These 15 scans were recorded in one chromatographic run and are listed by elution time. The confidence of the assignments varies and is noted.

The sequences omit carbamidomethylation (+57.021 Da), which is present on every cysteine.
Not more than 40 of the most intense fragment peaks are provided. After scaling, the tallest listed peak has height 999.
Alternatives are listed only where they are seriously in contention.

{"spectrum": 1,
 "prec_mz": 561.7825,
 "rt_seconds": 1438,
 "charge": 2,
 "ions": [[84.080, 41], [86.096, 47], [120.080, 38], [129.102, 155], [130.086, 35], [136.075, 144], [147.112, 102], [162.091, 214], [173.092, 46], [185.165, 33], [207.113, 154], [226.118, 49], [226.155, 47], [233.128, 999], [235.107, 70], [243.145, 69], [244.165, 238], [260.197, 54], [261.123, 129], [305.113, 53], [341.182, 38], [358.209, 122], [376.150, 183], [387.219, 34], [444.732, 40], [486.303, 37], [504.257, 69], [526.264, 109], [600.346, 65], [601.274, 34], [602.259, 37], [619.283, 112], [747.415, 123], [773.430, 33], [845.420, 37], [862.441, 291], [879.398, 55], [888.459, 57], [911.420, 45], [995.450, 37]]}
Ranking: no peptide assigned

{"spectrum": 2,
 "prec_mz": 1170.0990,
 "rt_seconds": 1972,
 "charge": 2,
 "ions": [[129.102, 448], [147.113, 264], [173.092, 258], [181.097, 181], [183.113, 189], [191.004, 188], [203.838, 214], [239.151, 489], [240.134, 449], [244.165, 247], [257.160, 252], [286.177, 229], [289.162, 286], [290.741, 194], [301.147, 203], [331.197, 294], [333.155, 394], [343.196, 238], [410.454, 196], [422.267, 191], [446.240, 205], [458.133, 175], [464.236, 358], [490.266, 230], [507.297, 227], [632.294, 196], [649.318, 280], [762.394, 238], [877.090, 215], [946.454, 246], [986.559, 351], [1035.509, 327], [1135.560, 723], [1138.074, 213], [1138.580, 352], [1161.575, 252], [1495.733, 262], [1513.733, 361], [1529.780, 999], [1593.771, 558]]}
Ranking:
- TAIGFQKPM[Oxidation]TITGGGTLNAESTK [probable, 85%]
Modifications: oxidation on M9 | Elemental formula: C100H167N27O35S | From protein: Peptidase (D2S45_08775, A0A425VMX0)
Annotated peaks: 129.102 = y1-H2O | 147.113 = y1 | 173.092 = b2 | 286.177 = b3 | 333.155 = int GFQ | 343.196 = b4 | 446.240 = int IGFQ | 464.236 = y4 | 490.266 = b5 | 632.294 = y6-NH3 | 649.318 = y6 | 762.394 = y7 | 1135.560 = y12 | 1161.575 = prec-NH3²⁺ | 1529.780 = y16-CH4SO | 1593.771 = y16

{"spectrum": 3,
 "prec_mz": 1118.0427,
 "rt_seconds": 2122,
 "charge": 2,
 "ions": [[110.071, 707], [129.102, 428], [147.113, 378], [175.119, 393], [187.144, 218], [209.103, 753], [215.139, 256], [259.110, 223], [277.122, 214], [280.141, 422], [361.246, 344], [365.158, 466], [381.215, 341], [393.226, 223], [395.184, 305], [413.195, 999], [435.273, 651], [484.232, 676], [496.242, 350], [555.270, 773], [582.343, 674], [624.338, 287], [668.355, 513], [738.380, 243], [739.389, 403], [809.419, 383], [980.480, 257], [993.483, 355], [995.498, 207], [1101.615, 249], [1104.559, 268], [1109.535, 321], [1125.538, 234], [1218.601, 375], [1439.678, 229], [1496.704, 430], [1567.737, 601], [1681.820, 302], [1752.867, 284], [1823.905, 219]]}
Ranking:
- FQHAALAGGAW[Oxidation]NWANKDFSK [likely, 65%]
- FQHAALAGGAWNW[Oxidation]ANKDFSK [unlikely, 5%]
The doubt is over which residue is modified.
Annotated peaks, taking the likeliest candidate: 110.071 = immonium H | 129.102 = y1-H2O | 147.113 = y1 | 209.103 = int HA | 259.110 = b2-NH3 | 280.141 = int HAA | 381.215 = y3 | 393.226 = int HAAL | 395.184 = b3-H2O | 413.195 = b3 | 484.232 = b4 | 496.242 = y4 | 555.270 = b5 | 624.338 = y5 | 668.355 = b6 | 738.380 = y6 | 739.389 = b7 | 809.419 = y7 | 980.480 = y18²⁺ | 995.498 = y8 | 1109.535 = y9 | 1439.678 = y12 | 1496.704 = y13 | 1567.737 = y14

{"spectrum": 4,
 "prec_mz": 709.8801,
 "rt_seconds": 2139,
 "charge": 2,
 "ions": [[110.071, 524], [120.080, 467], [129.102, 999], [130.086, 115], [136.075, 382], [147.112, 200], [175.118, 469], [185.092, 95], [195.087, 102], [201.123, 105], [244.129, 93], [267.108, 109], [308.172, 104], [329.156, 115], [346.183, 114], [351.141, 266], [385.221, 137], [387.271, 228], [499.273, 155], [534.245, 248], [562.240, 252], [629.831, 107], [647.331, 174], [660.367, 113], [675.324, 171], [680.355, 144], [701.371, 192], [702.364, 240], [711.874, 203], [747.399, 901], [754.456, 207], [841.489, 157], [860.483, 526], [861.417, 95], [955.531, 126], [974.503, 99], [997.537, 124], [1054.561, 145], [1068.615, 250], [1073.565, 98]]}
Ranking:
- RGDINSPVLVGGGR with a sodium ion in place of a proton (+21.982 Da) (unlocalised) [probable, 90%]
From protein: Large ribosomal subunit protein uL4 (rplD, A0A0S3UJA6)
Annotated peaks: 175.118 = y1 | 329.156 = y4-NH3 | 346.183 = y4 | 351.141 = b3 | 754.456 = y8 | 841.489 = y9 | 861.417 = b8 | 955.531 = y10 | 974.503 = b9 | 1068.615 = y11 | 1073.565 = b10

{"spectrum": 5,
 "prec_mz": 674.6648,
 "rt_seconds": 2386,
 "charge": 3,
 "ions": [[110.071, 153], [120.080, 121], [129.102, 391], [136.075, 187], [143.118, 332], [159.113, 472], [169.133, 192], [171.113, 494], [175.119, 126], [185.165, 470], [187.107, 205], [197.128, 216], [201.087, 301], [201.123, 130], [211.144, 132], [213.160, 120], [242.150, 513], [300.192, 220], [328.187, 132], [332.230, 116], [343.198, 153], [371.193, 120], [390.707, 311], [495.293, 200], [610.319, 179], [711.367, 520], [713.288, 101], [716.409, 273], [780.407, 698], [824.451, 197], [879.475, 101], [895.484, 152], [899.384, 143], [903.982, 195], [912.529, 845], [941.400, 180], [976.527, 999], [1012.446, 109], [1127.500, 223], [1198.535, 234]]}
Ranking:
- SVIEHW[Dioxidation]DLDALTDYKGK [probable, 85%]
Modifications: dioxidation on W6 | Elemental formula: C90H136N22O31
Annotated peaks: 110.071 = immonium H | 129.102 = y1-H2O | 136.075 = immonium Y | 159.113 = a2 | 187.107 = b2 | 300.192 = b3 | 332.230 = y3 | 495.293 = y4 | 610.319 = y5 | 711.367 = y6 | 824.451 = y7 | 895.484 = y8 | 899.384 = b7 | 1127.500 = b9 | 1198.535 = b10

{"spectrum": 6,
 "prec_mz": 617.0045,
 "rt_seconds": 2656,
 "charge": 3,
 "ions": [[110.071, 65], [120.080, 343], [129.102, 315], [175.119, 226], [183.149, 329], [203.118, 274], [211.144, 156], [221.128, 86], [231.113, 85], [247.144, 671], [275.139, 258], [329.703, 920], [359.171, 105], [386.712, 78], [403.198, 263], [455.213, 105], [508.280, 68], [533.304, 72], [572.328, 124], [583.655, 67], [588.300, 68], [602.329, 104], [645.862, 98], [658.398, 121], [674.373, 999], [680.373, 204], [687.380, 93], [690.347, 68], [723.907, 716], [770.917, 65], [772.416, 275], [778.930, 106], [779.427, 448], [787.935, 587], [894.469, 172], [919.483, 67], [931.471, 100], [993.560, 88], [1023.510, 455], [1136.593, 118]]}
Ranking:
- [Delta:H(2)C(2)]-TFQVGFKLEDVRVER [likely, 70%]
Annotated peaks: 120.080 = immonium F | 175.119 = y1 | 247.144 = a2 | 275.139 = b2 | 329.703 = y5²⁺ | 403.198 = b3 | 508.280 = y8²⁺ | 572.328 = y9²⁺ | 645.862 = y10²⁺ | 658.398 = y5 | 674.373 = y11²⁺ | 723.907 = y12²⁺ | 778.930 = y13-H2O²⁺ | 779.427 = y13-NH3²⁺ | 787.935 = y13²⁺

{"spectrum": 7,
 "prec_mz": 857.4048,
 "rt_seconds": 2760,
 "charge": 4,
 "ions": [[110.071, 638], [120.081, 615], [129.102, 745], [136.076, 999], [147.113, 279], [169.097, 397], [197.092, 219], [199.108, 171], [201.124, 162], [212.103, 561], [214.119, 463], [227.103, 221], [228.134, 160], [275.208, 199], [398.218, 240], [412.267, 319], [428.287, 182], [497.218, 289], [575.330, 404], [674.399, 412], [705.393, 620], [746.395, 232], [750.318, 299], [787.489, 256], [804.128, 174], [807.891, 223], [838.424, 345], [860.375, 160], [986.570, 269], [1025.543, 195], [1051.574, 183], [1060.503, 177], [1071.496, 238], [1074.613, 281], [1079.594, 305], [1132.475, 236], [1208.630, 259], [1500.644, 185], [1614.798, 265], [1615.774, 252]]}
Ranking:
- VNPNDTDVHVDYVDEVGDSFEEYIVYHKK at M+1 [likely, 80%]
- VNPN[Deamidated]DTDVHVDYVDEVGDSFEEYIVYHKK [unlikely, 10%]
Deamidation and a 13C precursor both add about 1 Da.
Annotated peaks, taking the likeliest candidate: 110.071 = immonium H | 120.081 = immonium F | 129.102 = y1-H2O | 136.076 = immonium Y | 147.113 = y1 | 197.092 = b2-NH3 | 212.103 = int NP | 214.119 = b2 | 275.208 = y2 | 412.267 = y3 | 575.330 = y4 | 674.399 = y5 | 787.489 = y6 | 807.891 = y13²⁺ | 1071.496 = y27³⁺ | 1079.594 = y8 | 1208.630 = y9

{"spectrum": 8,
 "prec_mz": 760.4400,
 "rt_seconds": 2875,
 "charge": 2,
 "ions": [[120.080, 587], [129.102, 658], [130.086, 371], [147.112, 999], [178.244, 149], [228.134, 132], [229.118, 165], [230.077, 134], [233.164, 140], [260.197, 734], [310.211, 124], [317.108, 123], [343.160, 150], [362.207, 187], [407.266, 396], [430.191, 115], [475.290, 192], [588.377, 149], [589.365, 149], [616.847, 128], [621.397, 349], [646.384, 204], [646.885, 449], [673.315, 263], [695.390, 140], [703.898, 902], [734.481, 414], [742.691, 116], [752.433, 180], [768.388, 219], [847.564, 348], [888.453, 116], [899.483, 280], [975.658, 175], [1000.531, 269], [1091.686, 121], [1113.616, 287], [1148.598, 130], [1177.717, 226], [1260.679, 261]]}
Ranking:
- IN[Deamidated]NSDKIITLFIK [probable, 85%]
- INN[Deamidated]SDKIITLFIK [unlikely, 15%]
The doubt is over which residue is modified.
Modifications: deamidation on N2 | Elemental formula: C70H118N16O21 | From protein: Fimbrillin family protein (CLI71_02065, A0A2A6EHP1)
Annotated peaks, taking the likeliest candidate: 120.080 = immonium F | 129.102 = y1-H2O | 130.086 = y1-NH3 | 147.112 = y1 | 229.118 = b2 | 230.077 = int N[Deamidated]N | 260.197 = y2 | 317.108 = int N[Deamidated]NS | 343.160 = b3 | 362.207 = int TLF | 407.266 = y3 | 430.191 = b4 | 475.290 = int ITLF | 589.365 = y10²⁺ | 621.397 = y5 | 646.384 = y11²⁺ | 673.315 = b6 | 695.390 = y12-NH3²⁺ | 703.898 = y12²⁺ | 734.481 = y6 | 768.388 = b7-H2O | 847.564 = y7 | 899.483 = b8 | 975.658 = y8 | 1000.531 = b9 | 1113.616 = b10 | 1177.717 = y10 | 1260.679 = b11

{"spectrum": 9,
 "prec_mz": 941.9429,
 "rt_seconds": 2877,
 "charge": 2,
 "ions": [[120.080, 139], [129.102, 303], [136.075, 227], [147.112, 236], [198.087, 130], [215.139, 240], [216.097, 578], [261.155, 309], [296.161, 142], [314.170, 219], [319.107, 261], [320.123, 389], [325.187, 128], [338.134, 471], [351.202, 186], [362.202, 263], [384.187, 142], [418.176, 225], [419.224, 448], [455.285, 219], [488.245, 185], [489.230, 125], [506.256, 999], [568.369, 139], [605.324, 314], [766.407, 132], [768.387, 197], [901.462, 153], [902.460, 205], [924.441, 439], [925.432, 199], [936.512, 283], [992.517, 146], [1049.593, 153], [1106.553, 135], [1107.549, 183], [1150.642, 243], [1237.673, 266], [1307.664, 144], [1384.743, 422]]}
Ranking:
- EIAM[Oxidation]DSIDAGDIGAGVGFK at M+1 [possible, 40%]
Annotated peaks: 120.080 = immonium F | 129.102 = y1-H2O | 147.112 = y1 | 215.139 = a2 | 296.161 = b3-H2O | 314.170 = b3 | 351.202 = y3 | 902.460 = y10-H2O | 1106.553 = y12 | 1107.549 = y12 iso1

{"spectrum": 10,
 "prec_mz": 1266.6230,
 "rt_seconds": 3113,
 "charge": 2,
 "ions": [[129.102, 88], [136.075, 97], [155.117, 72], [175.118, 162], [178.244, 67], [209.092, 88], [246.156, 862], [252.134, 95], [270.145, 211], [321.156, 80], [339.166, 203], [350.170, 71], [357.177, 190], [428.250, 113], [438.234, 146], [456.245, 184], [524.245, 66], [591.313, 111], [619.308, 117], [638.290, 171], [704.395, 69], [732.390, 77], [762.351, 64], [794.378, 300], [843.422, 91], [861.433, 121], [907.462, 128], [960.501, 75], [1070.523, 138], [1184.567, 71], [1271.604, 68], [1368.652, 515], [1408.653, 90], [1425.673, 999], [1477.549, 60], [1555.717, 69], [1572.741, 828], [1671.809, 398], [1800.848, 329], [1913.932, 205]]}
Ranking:
- [Delta:H(2)C(2)]-DKSVYLEVFGPSNYIGVNYDAR [probable, 85%]
Modifications: an acetaldehyde adduct on the N-terminus
Annotated peaks: 136.075 = immonium Y | 175.118 = y1 | 246.156 = y2 | 252.134 = b2-H2O | 270.145 = b2 | 339.166 = b3-H2O | 350.170 = int SVY | 357.177 = b3 | 428.250 = a4 | 438.234 = b4-H2O | 456.245 = b4 | 524.245 = y4 | 591.313 = a5 | 619.308 = b5 | 638.290 = y5 | 704.395 = a6 | 732.390 = b6 | 794.378 = y7 | 843.422 = b7-H2O | 861.433 = b7 | 907.462 = y8 | 960.501 = b8 | 1070.523 = y9 | 1184.567 = y10 | 1271.604 = y11 | 1368.652 = y12 | 1408.653 = y13-NH3 | 1425.673 = y13 | 1555.717 = y14-NH3 | 1572.741 = y14 | 1671.809 = y15 | 1800.848 = y16 | 1913.932 = y17

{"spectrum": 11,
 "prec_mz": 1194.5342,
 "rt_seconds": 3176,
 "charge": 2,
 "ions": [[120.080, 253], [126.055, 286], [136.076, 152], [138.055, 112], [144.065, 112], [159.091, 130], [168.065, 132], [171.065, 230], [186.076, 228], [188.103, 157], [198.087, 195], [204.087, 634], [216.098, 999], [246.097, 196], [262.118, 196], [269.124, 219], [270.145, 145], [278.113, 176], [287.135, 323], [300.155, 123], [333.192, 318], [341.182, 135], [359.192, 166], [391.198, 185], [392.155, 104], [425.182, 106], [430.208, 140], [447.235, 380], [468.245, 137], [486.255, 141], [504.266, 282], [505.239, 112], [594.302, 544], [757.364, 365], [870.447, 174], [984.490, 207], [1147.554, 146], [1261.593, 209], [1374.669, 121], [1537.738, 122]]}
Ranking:
- NTAFN[Deamidated]DGEYLNYNLYFNWK at M+1 [probable, 90%]
Modifications: deamidation on N5 | Elemental formula: C112H147N25O34
Annotated peaks: 120.080 = immonium F | 136.076 = immonium Y | 159.091 = immonium W | 188.103 = a2 | 198.087 = b2-H2O | 216.098 = b2 | 262.118 = int FN | 269.124 = b3-H2O | 278.113 = int NY | 287.135 = b3 | 333.192 = y2 | 391.198 = int YLN | 392.155 = int NYN | 425.182 = int YFN | 430.208 = y3-NH3 | 447.235 = y3 | 505.239 = int LNYN | 594.302 = y4 | 757.364 = y5 | 870.447 = y6 | 984.490 = y7 | 1147.554 = y8 | 1261.593 = y9 | 1374.669 = y10 | 1537.738 = y11

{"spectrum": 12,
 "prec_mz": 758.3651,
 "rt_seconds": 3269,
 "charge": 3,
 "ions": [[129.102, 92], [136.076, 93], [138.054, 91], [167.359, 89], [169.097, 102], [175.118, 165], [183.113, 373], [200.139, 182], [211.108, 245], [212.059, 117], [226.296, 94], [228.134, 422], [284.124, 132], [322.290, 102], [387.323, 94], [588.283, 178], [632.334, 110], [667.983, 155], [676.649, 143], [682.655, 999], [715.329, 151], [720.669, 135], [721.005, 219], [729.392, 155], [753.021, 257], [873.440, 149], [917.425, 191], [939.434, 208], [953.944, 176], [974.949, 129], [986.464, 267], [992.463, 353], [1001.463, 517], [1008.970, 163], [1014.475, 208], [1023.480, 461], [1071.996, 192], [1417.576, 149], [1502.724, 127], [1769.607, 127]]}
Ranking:
- LNPADLYVTVFEGSPSEGIAR plus a potassium ion in place of a proton (+37.956 Da), site not determined [possible, 40%]
Annotated peaks: 136.076 = immonium Y | 175.118 = y1 | 200.139 = a2 | 211.108 = b2-NH3 | 228.134 = b2 | 632.334 = y6 | 682.655 = y19³⁺ | 720.669 = y20³⁺ | 721.005 = y20³⁺ iso1 | 729.392 = y7 | 873.440 = y9 | 939.434 = y17²⁺ | 974.949 = y18²⁺ | 1014.475 = y19-H2O²⁺ | 1023.480 = y19²⁺ | 1071.996 = y20-NH3²⁺

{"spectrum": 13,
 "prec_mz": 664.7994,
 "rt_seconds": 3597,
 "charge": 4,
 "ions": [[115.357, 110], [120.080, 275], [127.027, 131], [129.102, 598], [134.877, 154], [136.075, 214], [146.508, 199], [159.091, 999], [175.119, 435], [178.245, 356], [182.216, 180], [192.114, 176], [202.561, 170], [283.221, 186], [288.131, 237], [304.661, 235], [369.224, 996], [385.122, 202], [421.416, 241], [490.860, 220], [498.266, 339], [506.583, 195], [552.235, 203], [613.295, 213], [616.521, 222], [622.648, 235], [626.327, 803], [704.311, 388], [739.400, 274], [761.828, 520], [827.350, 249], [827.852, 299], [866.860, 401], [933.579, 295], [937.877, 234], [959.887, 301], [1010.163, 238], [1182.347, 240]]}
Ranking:
- WTDKVMELMDTVDEWIQEPPR + a calcium ion in place of two protons (+37.947 Da) (site open) [possible, 40%]
Annotated peaks: 159.091 = immonium W | 175.119 = y1 | 288.131 = b2 | 304.661 = y5-H2O²⁺ | 369.224 = y3 | 498.266 = y4 | 613.295 = b5-NH3 | 626.327 = y5 | 704.311 = y11²⁺ | 739.400 = y6 | 761.828 = y12²⁺ | 827.350 = y13²⁺ | 827.852 = y13²⁺ iso1

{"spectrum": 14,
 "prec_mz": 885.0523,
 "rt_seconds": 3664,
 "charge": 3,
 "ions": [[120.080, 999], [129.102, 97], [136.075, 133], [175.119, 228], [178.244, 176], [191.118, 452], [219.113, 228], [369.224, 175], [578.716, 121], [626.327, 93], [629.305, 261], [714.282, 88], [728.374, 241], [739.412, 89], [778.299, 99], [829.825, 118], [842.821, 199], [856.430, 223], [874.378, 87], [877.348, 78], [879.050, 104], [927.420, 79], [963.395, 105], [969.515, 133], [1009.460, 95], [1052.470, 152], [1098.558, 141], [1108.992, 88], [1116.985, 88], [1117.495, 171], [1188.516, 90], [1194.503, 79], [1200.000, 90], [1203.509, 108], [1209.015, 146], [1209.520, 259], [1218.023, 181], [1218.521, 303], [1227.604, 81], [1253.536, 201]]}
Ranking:
- FASDESFSQFIEEELQVYQYR with a calcium ion in place of two protons (+37.947 Da); the site is not settled [probable, 90%]
Annotated peaks: 120.080 = immonium F | 136.075 = immonium Y | 175.119 = y1 | 191.118 = a2 | 219.113 = b2 | 629.305 = y4 | 728.374 = y5 | 856.430 = y6 | 879.050 = prec-H2O³⁺ | 969.515 = y7 | 1052.470 = y16²⁺ | 1098.558 = y8 | 1116.985 = y17²⁺ | 1117.495 = y17²⁺ iso1 | 1209.015 = y19-H2O²⁺ | 1209.520 = y19-H2O²⁺ iso1 | 1218.023 = y19²⁺ | 1218.521 = y19²⁺ iso1 | 1227.604 = y9 | 1253.536 = y20²⁺

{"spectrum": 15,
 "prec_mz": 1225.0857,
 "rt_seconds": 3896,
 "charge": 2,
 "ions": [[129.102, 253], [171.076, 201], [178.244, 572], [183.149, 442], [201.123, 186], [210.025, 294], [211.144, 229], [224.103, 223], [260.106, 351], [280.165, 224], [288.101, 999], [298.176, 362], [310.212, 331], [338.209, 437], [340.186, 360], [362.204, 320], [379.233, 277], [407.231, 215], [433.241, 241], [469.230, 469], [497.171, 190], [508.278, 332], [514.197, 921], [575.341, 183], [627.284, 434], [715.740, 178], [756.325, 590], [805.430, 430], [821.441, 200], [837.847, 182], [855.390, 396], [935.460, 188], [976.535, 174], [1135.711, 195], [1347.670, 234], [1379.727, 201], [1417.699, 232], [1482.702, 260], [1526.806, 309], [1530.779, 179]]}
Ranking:
- [Acetyl]-MNPELEVLACAGM[Oxidation]GLTELDLSK [possible, 40%]
Annotated peaks: 129.102 = y1-H2O | 260.106 = a2 | 288.101 = b2 | 340.186 = int PEL | 469.230 = int PELE | 497.171 = b4-NH3 | 514.197 = b4 | 575.341 = y5 | 627.284 = b5 | 756.325 = b6 | 805.430 = y7 | 855.390 = b7 | 1417.699 = y14-CH4SO | 1530.779 = y15-CH4SO

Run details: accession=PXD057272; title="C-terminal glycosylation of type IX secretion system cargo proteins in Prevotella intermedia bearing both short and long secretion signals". Source organism: Prevotella intermedia ATCC 25611 = DSM 20706. Experimental condition: strain: ATCC 25611; medium: brain-heart infusion and tryptic soy broth with hemin, vitamin K and cysteine; time: 24 h growth. Cleaved with trypsin. Data acquired on Orbitrap Fusion Lumos.